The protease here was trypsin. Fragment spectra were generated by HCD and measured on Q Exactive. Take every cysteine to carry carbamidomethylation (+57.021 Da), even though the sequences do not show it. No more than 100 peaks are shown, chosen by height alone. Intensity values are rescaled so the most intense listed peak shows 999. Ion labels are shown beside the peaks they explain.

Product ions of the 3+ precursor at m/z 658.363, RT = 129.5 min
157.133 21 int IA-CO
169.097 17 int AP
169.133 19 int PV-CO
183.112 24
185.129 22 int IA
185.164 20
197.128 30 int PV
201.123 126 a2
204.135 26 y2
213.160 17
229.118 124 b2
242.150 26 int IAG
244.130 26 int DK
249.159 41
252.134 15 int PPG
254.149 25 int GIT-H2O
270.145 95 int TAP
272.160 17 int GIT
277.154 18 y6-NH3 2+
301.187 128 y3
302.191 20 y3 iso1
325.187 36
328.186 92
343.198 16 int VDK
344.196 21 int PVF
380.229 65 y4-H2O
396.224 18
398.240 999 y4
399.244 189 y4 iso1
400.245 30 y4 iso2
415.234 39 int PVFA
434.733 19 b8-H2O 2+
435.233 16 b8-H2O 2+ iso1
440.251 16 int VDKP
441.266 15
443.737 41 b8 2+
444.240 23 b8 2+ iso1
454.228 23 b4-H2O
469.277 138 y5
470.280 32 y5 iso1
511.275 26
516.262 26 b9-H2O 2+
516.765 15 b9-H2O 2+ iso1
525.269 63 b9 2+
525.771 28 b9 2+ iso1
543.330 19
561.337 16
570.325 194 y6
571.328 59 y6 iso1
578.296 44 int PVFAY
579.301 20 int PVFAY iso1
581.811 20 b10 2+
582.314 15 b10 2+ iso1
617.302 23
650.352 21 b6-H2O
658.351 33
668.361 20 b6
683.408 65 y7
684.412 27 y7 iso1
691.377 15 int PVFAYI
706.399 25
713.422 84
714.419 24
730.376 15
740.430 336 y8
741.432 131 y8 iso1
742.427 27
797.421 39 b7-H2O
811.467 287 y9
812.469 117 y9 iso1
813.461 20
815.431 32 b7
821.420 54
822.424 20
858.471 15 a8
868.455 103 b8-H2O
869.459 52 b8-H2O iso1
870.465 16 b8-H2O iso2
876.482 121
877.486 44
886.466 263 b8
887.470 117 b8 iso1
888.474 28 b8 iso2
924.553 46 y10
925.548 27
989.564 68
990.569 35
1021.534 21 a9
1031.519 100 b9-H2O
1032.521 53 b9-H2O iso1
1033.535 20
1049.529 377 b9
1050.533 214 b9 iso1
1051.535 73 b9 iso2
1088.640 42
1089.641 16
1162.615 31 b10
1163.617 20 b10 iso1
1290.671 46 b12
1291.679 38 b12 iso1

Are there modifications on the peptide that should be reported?
Modifications to report: none.

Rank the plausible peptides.
EVDKPVFAYIAGITAPPGK
Confidence: 0.99
Other possibilities: none found

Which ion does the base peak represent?
The peak at m/z 398.240 comes from y4, that is, the last 4 residues (PPGK), charge 1+.

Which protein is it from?
Succinate--CoA ligase [ADP-forming] subunit alpha (sucD, O67547), residues 227 to 245.